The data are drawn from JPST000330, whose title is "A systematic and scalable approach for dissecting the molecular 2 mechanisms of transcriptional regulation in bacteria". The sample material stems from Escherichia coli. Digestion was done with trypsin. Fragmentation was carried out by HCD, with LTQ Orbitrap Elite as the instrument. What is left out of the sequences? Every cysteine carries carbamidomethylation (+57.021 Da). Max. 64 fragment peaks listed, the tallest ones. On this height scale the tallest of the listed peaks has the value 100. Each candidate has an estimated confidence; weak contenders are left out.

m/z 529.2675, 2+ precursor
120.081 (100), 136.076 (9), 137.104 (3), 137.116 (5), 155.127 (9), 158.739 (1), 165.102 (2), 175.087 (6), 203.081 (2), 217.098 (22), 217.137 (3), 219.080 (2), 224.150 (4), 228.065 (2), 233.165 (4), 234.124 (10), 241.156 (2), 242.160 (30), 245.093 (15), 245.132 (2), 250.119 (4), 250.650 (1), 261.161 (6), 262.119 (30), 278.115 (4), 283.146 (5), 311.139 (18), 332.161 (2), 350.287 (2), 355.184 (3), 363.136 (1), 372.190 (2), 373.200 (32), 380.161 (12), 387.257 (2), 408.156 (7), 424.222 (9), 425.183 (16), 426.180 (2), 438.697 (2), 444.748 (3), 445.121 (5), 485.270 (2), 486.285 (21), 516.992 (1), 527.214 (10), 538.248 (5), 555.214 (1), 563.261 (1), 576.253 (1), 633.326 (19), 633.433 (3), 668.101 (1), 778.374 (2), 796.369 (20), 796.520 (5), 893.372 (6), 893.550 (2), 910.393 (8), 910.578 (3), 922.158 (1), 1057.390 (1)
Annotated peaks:
155.127,y(1) +K(+8.01)
242.160,y(2) +S
373.200,y(3) +M
486.285,y(4) +I
262.119,b(2) +FN
425.183,b(3) +Y
137.116,y(1)-H2O
224.150,y(2)-H2O
355.184,y(3)-H2O
245.093,b(2)-NH3
408.156,b(3)-NH3
234.124,a(2)
217.137,IM-CO internal
219.080,MS internal
233.165,FI-CO internal
245.132,IM internal
250.119,NY-CO internal
261.161,FI internal
278.115,NY internal
283.146,YF-CO internal
311.139,YF internal
332.161,IMS internal
424.222,YFI internal
120.081,imm. F
136.076,imm. Y
426.180,b(3) M+1
Assignment: FNYFIMSK(+8.01) 0.99
Theoretical neutral mass: 1056.5194 Da
Error: +1.0 ppm
Matched intensity: 68%
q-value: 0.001
Protein match: Phosphoribosylaminoimidazole-succinocarboxamide synthase (purC, P0A7D9)
Measured neutral mass: 1056.520 Da
Order taken from the database: F1-N2